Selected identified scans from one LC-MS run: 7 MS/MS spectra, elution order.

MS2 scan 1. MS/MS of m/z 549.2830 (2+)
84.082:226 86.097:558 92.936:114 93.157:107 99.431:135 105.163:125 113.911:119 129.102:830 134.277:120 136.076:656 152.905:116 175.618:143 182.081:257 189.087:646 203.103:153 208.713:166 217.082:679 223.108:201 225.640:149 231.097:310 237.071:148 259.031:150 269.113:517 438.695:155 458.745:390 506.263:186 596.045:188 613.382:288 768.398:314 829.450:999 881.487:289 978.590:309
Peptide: SEIGRSAKSY - 90%
Mods: none; Chemical formula: C46H76N14O17; Share of listed intensity explained: 57%; Bond coverage: 4 of 9; From protein: Transcription initiation factor TFIID subunit 8 (TAF8, Q7Z7C8); Species: Homo sapiens
Peak assignments: immonium K-NH3 (84.08) | immonium L/I (86.10) | immonium Y (136.08) | y1 (182.08) | a2 (189.09) | b2 (217.08) | y2 (269.11) | b9^2 (458.75) | y7 (768.40) | b8 (829.45) | y8 (881.49)

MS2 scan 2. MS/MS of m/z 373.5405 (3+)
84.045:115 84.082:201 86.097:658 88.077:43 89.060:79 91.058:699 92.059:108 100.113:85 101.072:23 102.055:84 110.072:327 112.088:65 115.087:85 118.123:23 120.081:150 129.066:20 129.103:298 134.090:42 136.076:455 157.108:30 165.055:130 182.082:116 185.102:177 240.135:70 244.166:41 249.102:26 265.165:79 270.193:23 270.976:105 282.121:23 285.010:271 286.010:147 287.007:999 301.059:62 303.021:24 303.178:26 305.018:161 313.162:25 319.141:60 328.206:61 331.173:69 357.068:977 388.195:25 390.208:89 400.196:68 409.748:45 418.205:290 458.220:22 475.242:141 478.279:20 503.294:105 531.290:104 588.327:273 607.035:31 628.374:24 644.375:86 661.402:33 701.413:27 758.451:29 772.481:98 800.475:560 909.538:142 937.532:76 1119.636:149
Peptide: RSSSLIRHY - 99%
Mods: none; Chemical formula: C48H79N17O14; Share of listed intensity explained: 40%; Bond coverage: 6 of 8; From protein: Zinc finger protein 623 (ZNF623, O75123); Species: Homo sapiens
Peak assignments: immonium L/I (86.10) | immonium H (110.07) | immonium R-NH3 (112.09) | immonium Y (136.08) | y1 (182.08) | a3 (303.18) | b3-H2O (313.16) | y2 (319.14) | b3 (331.17) | a4 (390.21) | b4-H2O (400.20) | b4 (418.21) | y3-NH3 (458.22) | y3 (475.24) | a5 (503.29) | b5 (531.29) | y4 (588.33) | b6 (644.38) | y5 (701.41) | a7 (772.48) | b7 (800.48) | a8 (909.54) | b8 (937.53)

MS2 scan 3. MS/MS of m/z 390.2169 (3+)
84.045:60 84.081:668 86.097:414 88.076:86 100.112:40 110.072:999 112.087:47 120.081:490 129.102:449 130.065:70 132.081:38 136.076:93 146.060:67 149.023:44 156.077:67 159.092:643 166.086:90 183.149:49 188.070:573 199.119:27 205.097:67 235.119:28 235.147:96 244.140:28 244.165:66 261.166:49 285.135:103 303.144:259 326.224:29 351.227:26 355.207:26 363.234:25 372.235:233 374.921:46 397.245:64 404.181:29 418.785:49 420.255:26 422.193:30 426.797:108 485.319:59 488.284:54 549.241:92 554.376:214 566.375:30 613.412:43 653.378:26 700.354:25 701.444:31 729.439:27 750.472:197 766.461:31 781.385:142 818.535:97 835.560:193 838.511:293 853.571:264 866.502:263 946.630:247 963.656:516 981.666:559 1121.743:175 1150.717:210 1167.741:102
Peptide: RSKPLFHHF - 99%
Mods: none; Chemical formula: C56H81N17O11; Share of listed intensity explained: 37%; Bond coverage: 6 of 8; From protein: Guanine nucleotide-binding protein subunit alpha-12 (GNA12, Q03113); Species: Homo sapiens
Peak assignments: immonium K-NH3 (84.08) | immonium L/I (86.10) | immonium H (110.07) | immonium R-NH3 (112.09) | immonium F (120.08) | y1 (166.09) | b4^2 (235.15) | b2 (244.14) | y2-H2O (285.14) | y2 (303.14) | b3-NH3 (355.21) | b3 (372.24) | y3-H2O (422.19) | y5 (700.35) | a6 (701.44) | b6 (729.44) | b7 (866.50)

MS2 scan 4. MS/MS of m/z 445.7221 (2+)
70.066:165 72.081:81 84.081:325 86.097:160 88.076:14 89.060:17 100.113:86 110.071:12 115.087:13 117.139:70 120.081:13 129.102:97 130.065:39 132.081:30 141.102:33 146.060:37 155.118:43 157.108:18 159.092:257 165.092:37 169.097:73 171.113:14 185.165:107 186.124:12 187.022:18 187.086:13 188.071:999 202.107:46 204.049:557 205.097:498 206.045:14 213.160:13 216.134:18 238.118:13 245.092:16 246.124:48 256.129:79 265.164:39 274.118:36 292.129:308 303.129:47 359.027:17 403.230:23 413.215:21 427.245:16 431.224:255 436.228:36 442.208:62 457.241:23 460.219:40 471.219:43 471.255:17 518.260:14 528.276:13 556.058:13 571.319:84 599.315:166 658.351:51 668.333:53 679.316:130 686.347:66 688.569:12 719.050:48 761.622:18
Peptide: KSSGAPASW - 99%
Mods: none; Chemical formula: C39H59N11O13; Share of listed intensity explained: 45%; Bond coverage: 5 of 8; From protein: Probable ATP-dependent RNA helicase DHX40 (DHX40, Q8IX18); Species: Homo sapiens
Peak assignments: immonium P (70.07) | immonium K-NH3 (84.08) | immonium W (159.09) | y1-H2O (187.09) | y1 (205.10) | b2 (216.13) | b6-NH3^2 (256.13) | y2-H2O (274.12) | y2 (292.13) | internal SSGA (303.13) | a5 (403.23) | b5-H2O (413.22) | b5 (431.22) | y4-H2O (442.21) | y4 (460.22) | b6 (528.28) | a7 (571.32) | b7 (599.32) | a8 (658.35) | b8-H2O (668.33) | b8 (686.35)

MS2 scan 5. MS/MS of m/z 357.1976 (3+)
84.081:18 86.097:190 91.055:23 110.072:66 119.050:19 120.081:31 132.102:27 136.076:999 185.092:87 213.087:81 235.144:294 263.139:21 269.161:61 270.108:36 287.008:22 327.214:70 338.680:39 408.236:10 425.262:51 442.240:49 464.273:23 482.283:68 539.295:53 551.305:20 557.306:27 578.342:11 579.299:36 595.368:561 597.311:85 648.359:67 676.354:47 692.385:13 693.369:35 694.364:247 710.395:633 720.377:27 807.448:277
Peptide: VYPDGIRHI - 99%
Mods: none; Chemical formula: C49H76N14O13; Share of listed intensity explained: 84%; Bond coverage: 6 of 8; From protein: Splicing factor 3B subunit 3 (SF3B3, Q15393); Species: Homo sapiens
Peak assignments: immonium L/I (86.10) | immonium H (110.07) | y1 (132.10) | immonium Y (136.08) | internal PD-CO (185.09) | internal PD (213.09) | a2 (235.14) | b2 (263.14) | y2 (269.16) | internal PDG (270.11) | internal GIR (327.21) | y3-NH3 (408.24) | y3 (425.26) | internal DGIR (442.24) | internal GIRH (464.27) | internal PDGIR (539.30) | y5-NH3 (578.34) | y5 (595.37) | internal PDGIRH (676.35) | y6-H2O (692.39) | y6-NH3 (693.37) | y6 (710.40) | y7 (807.45)

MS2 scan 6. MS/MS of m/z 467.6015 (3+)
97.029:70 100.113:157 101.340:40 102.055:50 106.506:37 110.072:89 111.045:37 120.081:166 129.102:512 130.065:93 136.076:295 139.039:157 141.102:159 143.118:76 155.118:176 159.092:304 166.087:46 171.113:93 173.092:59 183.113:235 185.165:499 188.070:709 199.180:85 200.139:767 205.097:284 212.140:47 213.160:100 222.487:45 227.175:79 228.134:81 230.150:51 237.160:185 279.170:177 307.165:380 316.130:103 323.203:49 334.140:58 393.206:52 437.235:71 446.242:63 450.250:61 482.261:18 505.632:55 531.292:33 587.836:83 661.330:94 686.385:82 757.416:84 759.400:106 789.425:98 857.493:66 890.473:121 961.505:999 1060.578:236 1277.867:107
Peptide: NLLVATKKAQEW - 99%
Mods: none; Chemical formula: C64H105N17O18; Share of listed intensity explained: 36%; Bond coverage: 8 of 11; From protein: Tyrosine-protein kinase JAK1 (JAK1, P23458); Species: Homo sapiens
Peak assignments: immonium E (102.06) | immonium W (159.09) | a2 (200.14) | y1 (205.10) | b2 (228.13) | y2-H2O (316.13) | y2 (334.14) | y5 (661.33) | y6 (789.43) | y7 (890.47) | y8 (961.51) | y9 (1060.58)

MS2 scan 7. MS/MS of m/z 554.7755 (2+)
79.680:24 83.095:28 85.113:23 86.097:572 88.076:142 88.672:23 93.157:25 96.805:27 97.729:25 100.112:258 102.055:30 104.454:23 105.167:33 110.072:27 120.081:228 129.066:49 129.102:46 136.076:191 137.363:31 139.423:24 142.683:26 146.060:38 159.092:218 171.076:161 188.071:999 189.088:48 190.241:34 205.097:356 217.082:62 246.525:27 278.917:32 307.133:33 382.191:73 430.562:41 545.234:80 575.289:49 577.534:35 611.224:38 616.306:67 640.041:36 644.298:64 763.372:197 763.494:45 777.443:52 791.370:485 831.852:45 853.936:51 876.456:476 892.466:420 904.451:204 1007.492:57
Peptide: TDDGRVFLW - 99%
Mods: none; Chemical formula: C51H73N13O15; Share of listed intensity explained: 56%; Bond coverage: 7 of 8; From protein: Regulator of chromosome condensation (RCC1, P18754); Species: Homo sapiens
Peak assignments: immonium L/I (86.10) | immonium F (120.08) | immonium W (159.09) | a2 (189.09) | y1 (205.10) | b2 (217.08) | b5 (545.23) | a6 (616.31) | b6 (644.30) | a7 (763.37) | y6 (777.44) | b7 (791.37) | a8 (876.46) | y7 (892.47) | b8 (904.45) | y8 (1007.49)

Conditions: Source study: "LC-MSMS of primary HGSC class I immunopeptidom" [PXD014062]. Material from Homo sapiens was analysed. Conditions of this sample: material: ovarian tumor tissue; clinical group: high-grade serous ovarian carcinoma; extract: MHC class I immunoprecipitated peptides (W6/32). The samples were not digested with a protease. The experiment used Q Exactive HF as its mass spectrometer.